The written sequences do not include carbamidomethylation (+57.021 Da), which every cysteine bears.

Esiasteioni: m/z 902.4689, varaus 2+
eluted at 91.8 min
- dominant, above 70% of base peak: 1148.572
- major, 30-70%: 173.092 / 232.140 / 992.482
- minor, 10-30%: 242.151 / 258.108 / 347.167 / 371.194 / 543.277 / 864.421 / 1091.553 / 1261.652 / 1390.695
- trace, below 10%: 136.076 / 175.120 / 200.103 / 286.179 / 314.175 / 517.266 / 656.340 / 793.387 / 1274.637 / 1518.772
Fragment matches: [(173.092, "b2"), (175.120, "y1"), (200.103, "QA internal"), (232.140, "y2"), (242.151, "IQ internal"), (258.108, "QE internal"), (286.179, "b3"), (347.167, "y3"), (371.194, "IQE internal"), (517.266, "y5"), (543.277, "b5"), (793.387, "y7"), (864.421, "y8"), (992.482, "y9"), (1091.553, "y10"), (1148.572, "y11"), (1261.652, "y12"), (1390.695, "y13"), (1518.772, "y14")]
Suggested sequence: TAIQEIGVQAFEAVDGR
Estimated confidence: secure
PTMs: none
Theoretical neutral mass: 1802.9163 Da
Error: +3.9 ppm
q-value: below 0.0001
Measured neutral mass: 1802.923 Da

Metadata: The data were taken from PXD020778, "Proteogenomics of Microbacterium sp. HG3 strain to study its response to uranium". Species of origin: Microbacterium sp. Experimental condition: strain: HG3. enzyme=trypsin. What were the spectra measured on? Q Exactive HF.